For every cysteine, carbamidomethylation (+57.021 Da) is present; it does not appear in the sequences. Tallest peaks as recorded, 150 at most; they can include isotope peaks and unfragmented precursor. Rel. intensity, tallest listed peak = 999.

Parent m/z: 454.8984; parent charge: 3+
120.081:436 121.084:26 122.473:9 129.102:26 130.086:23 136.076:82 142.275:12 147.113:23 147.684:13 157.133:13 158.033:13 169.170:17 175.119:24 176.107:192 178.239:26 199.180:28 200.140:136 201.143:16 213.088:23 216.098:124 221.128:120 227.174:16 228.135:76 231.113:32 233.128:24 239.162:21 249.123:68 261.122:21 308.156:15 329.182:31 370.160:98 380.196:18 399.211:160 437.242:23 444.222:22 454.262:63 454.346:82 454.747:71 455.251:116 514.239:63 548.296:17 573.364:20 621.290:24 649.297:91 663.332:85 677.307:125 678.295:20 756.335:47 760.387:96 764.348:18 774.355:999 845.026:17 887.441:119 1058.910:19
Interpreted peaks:
ion	m/z
y1	175.119
y3	399.211
y4	514.239
y5	677.307
y6	774.355
y7	887.441
y7++	444.222
b2	249.123
y6-H2O	756.335
b2-H2O	231.113
a2	221.128
int IL-CO	199.180
int NI-CO	200.140
int TN	216.098
int IL	227.174
int NI	228.135
int PY-CO	233.128
int PY	261.122
int TNI	329.182
imm F	120.081
imm Y	136.076
imm F iso1	121.084
int NI-CO iso1	201.143
Possible peptides:
1. FTNILPYDHSR (very high, 99%)
PTMs: none
Monoisotopic mass: 1361.6728 Da
Error: +0.4 ppm
Bonds covered: 7 of 10
Neutral mass: 1361.673 Da

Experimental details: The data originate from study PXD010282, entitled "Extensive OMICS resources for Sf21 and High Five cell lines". The study covers Spodoptera frugiperda and Trichoplusia ni. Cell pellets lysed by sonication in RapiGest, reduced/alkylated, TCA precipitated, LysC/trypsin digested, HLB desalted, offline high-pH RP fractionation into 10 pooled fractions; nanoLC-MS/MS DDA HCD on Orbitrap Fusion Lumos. Sample conditions: strain: High Five; material: cells; extract: tryptic peptides, high pH reversed-phase prefractionated; method: MaxQuant Andromeda peak list, HCD FTMS. Proteins were subjected to digestion with trypsin. Note that fragments of known charge are reported as if singly charged.